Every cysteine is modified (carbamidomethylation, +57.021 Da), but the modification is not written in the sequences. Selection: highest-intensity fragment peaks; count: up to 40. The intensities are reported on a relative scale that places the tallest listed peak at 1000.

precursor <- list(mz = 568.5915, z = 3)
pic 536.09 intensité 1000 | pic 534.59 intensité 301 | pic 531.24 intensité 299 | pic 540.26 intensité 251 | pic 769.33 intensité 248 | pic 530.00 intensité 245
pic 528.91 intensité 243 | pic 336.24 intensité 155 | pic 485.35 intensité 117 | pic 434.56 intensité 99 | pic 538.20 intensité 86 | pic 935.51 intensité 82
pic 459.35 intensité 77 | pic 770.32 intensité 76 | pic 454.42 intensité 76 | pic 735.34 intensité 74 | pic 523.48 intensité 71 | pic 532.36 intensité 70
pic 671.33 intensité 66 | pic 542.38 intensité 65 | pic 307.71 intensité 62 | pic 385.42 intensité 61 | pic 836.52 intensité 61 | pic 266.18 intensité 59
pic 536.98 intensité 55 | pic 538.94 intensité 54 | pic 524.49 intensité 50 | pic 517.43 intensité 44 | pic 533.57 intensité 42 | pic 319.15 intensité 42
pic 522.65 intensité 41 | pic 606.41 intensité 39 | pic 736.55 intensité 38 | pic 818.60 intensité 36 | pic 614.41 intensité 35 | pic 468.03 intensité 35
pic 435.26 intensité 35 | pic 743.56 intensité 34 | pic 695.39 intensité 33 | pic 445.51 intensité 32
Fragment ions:
parent-H3PO4+++ 536.09
y5 531.24
y7 769.33
y7-H3PO4++ 336.24
y9++ 485.35
y8++ 434.56
b10-H3PO4++ 538.20
b8 935.51
b6 735.34
y5 isotope 532.36
y7-H3PO4 671.33
y6-H3PO4++ 307.71
y7++ 385.42
b7 836.52
y5++ 266.18
y3 319.15
y6-H3PO4 614.41
Candidates: {"YKNSLETVGT[Phospho]PDSGR": "high"}
Chemical formula: C68H111N20O29P; Intensity explained: 57%; Bonds covered: 5 of 14; Order taken from the database: Y1-E6, G9-T10, P11-D12, S13-R15

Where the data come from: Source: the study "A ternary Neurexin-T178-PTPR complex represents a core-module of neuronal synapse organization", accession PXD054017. The study covers Mus musculus and Rattus norvegicus. Conditions of this sample: material: brain membrane fraction; treatment: affinity purification with anti-TAFA2; method: Orbitrap Elite, CID top10. For digestion, trypsin was used. MS2 fragmentation method: CID. MS2 resolution: low (0.5 m/z tolerance).